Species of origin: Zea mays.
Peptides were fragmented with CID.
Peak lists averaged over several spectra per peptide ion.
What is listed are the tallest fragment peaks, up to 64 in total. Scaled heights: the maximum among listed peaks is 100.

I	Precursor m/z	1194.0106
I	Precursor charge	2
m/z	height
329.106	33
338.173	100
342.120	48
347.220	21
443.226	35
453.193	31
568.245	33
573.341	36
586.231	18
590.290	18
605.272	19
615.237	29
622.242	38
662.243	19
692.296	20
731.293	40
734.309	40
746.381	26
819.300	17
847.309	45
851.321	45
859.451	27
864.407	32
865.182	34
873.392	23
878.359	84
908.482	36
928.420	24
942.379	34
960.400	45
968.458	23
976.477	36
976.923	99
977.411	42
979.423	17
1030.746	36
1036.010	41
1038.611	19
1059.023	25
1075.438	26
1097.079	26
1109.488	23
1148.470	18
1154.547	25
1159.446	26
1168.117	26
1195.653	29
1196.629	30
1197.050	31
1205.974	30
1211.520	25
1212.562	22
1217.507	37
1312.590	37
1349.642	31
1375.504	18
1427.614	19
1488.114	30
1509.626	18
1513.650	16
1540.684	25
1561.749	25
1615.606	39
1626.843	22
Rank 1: GFDDPEWLDTSFVFYDDYR, firm
Mods: none; Chemical formula: C112H143N23O36; Calculated mass: 2386.0066 Da; Share of listed intensity explained: 39%; Backbone bonds with an ion: 12 of 18; Order taken from the database: G1-D4, E6-W7, S11-F12, Y18-R19
Peak labels: 338.17 [y2], 453.19 [y3], 568.25 [y4], 731.29 [y5], 878.36 [y6], 977.41 [y7], 1211.52 [y9], 1312.59 [y10], 1427.61 [y11], 1540.68 [y12], 928.42 [y14^2], 976.92 [y15^2], 847.31 [b7], 960.40 [b8], 1075.44 [b9], 1509.63 [b13], 968.46 [y15-17^2], 942.38 [b8-18], 342.12 [int(DPE)]